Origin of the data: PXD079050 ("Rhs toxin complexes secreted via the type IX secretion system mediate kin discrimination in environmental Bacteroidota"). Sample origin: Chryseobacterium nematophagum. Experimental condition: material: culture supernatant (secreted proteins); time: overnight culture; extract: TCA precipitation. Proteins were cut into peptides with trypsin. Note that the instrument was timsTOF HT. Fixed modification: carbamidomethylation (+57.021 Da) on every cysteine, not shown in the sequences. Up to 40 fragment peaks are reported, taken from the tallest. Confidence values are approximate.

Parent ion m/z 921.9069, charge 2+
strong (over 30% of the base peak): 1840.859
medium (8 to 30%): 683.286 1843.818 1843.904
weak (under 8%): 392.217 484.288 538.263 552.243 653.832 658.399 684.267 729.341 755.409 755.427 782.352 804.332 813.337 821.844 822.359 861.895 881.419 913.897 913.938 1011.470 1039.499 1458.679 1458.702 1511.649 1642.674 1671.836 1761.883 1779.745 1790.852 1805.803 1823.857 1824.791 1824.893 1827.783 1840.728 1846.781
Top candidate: TVMNDQDGTVVMCGSTK (99%)
Modified residues: only the fixed ones
Chemical formula: C72H123N21O29S3
Calculated mass: 1841.7958 Da
Precursor mass error: +1.9 ppm
Stretches of unproven order: T1-V2, N4-D7, G8-T9, G14-K17
Labelled peaks: 392.217 is y4, 552.243 is y5, 683.286 is y6, 782.352 is y7, 881.419 is y8, 1039.499 is y10, 1511.649 is y14, 1642.674 is y15, 821.844 is y15^2+, 804.332 is b7, 813.337 is y15-NH3^2+